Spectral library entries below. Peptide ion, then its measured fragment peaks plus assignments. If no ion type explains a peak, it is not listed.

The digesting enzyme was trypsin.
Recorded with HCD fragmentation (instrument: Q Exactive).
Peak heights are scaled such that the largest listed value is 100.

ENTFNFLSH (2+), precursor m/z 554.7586
102.056  21 [a1]
110.072  60 [immonium H]
120.081  100 [immonium F]
156.077  81 [y1]
225.099  20 [y2-H2O]
226.082  35 [b2-H2O]
243.109  80 [y2]
327.130  25 [b3-H2O]
356.194  25 [y3]
503.261  25 [y4]
617.306  38 [y5]
764.372  22 [y6]
Conf.: secure, 99%

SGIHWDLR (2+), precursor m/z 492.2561
110.072  100 [immonium H]
112.087  5 [immonium R-NH3]
158.093  6 [y1-NH3]
175.119  28 [y1]
223.156  17 [int IH-CO]
251.150  13 [int IH]
288.204  78 [y2]
363.688  36 [y5++]
367.210  8 [a4]
395.205  11 [b4]
403.232  10 [y3]
439.173  13 [int HWD]
589.310  31 [y4]
696.314  16 [b6]
726.368  30 [y5]
Conf.: secure, 99%